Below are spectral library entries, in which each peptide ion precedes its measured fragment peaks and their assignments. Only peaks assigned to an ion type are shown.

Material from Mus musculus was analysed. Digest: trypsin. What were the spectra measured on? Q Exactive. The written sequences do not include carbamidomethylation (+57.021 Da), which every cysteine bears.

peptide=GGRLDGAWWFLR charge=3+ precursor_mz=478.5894
#1 112.088  15 (imm(R-NH3))
#2 120.081  148 (imm(F))
#3 158.092  51 (y1-NH3)
#4 159.092  1000 (imm(W))
#5 175.119  249 (y1)
#6 233.165  60 (internal-FL-CO)
#7 254.125  24 (b3-NH3)
#8 261.161  20 (internal-FL)
#9 271.151  20 (b3)
#10 271.177  68 (y2-NH3)
#11 288.203  101 (y2)
#12 302.666  88 (y4-NH3++)
#13 418.243  25 (y3-NH3)
#14 435.272  369 (y3)
#15 499.262  129 (b5)
#16 556.284  135 (b6)
#17 599.328  175 (a7)
#18 621.352  362 (y4)
#19 627.320  274 (b7)
#20 785.406  105 (a8)
#21 807.435  41 (y5)
#22 813.406  88 (b8)
How sure: secure, 99%

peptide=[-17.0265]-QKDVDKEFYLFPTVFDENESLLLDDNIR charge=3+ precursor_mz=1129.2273
#1 240.134  61 (b2)
#2 244.091  65 (internal-EN)
#3 280.165  247 (internal-PTV-H2O)
#4 298.177  82 (internal-PTV)
#5 346.175  80 (internal-FPT)
#6 355.163  131 (b3)
#7 385.215  75 (y3-NH3)
#8 402.245  654 (y3)
#9 454.232  97 (b4)
#10 517.273  641 (y4)
#11 560.270  296 (internal-PTVFD)
#12 569.260  119 (b5)
#13 632.302  666 (y5)
#14 697.346  114 (b6)
#15 745.387  881 (y6)
#16 826.399  149 (b7)
#17 858.474  735 (y7)
#18 971.545  278 (y8)
#19 973.456  281 (b8)
#20 995.497  132 (y17++)
#21 1058.588  1000 (y9)
#22 1136.523  288 (b9)
#23 1169.627  122 (y10-H2O)
#24 1187.625  140 (y10)
#25 1249.623  740 (b10)
#26 1301.665  304 (y11)
#27 1396.685  979 (b11)
#28 1413.697  118 (y12-NH3)
#29 1430.710  295 (y12)
#30 1545.748  554 (y13)
#31 1692.796  652 (y14)
#32 1693.823  555 (b14)
#33 1773.886  144 (y15-H2O)
#34 1989.985  115 (y17)
How sure: secure, 99%

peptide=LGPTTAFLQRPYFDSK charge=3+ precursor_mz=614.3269
#1 127.087  160 (internal-GP-CO)
#2 129.103  407 (y1-H2O)
#3 130.086  173 (y1-NH3)
#4 136.076  88 (imm(Y))
#5 143.118  62 (a2)
#6 147.113  246 (y1)
#7 155.082  164 (internal-GP)
#8 171.113  321 (b2)
#9 173.093  53 (internal-TA)
#10 181.098  165 (internal-PT-H2O)
#11 199.108  192 (internal-PT)
#12 216.135  86 (y2-H2O)
#13 217.119  43 (y2-NH3)
#14 234.145  1000 (y2)
#15 238.119  158 (internal-GPT-H2O)
#16 256.130  166 (internal-GPT)
#17 261.125  42 (internal-PY)
#18 320.160  59 (internal-TAF)
#19 349.172  62 (y3)
#20 577.308  72 (y9++)
#21 650.839  194 (y10++)
#22 651.338  219 (y10++ isotope)
#23 686.357  231 (y11++)
#24 736.880  312 (y12++)
#25 737.382  378 (y12++ isotope)
#26 756.364  152 (y6)
#27 787.411  346 (y13++)
#28 912.459  58 (y7)
#29 1040.519  146 (y8)
#30 1153.611  141 (y9)
How sure: secure, 99%